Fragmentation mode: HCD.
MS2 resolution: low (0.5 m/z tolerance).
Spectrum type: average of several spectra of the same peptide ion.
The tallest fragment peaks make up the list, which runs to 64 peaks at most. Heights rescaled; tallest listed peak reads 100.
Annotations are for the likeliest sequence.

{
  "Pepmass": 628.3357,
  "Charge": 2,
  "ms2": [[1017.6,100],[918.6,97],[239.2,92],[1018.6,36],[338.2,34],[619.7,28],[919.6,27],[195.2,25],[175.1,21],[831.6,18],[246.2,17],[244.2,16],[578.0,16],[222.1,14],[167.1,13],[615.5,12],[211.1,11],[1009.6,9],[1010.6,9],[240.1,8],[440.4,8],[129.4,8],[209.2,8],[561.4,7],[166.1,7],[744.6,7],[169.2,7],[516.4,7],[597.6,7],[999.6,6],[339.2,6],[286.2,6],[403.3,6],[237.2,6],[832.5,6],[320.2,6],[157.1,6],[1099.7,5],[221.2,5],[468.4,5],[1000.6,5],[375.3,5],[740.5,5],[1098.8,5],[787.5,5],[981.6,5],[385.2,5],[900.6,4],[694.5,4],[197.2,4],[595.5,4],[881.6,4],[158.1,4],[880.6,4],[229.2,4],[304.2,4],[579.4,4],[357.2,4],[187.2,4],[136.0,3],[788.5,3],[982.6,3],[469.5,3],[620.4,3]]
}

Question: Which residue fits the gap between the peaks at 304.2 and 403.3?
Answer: The spacing of 99.1 matches valine (V), whose residue mass is 99.1.

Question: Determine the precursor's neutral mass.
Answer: M = (m/z − 1.00728) × 2 = 1254.657 Da.

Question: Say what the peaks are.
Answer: [(175.1, "y1"), (304.2, "y2"), (403.3, "y3"), (516.4, "y4"), (615.5, "y5"), (744.6, "y6"), (831.6, "y7"), (918.6, "y8"), (1017.6, "y9"), (578.0, "y10(2+)"), (239.2, "b2"), (338.2, "b3"), (740.5, "b7"), (157.1, "y1-H2O"), (286.2, "y2-H2O"), (385.2, "y3-H2O"), (900.6, "y8-H2O"), (999.6, "y9-H2O"), (221.2, "b2-H2O"), (222.1, "b2-NH3"), (320.2, "b3-H2O"), (211.1, "a2"), (619.7, "parent-H2O(2+)"), (832.5, "y7 iso1"), (919.6, "y8 iso1"), (1018.6, "y9 iso1")]

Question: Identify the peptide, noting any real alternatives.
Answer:
1) THVSSEVIVER (0.99)

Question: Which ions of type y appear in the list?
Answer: y1, y2, y3, y4, y5, y6, y7, y8, y9 and y10.

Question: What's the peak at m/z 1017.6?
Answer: That peak, m/z 1017.6, is y9: the last 9 residues (VSSEVIVER), charge 1+.

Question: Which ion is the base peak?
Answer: The signal at m/z 1017.6 corresponds to y9, namely the last 9 residues (VSSEVIVER), charge 1+.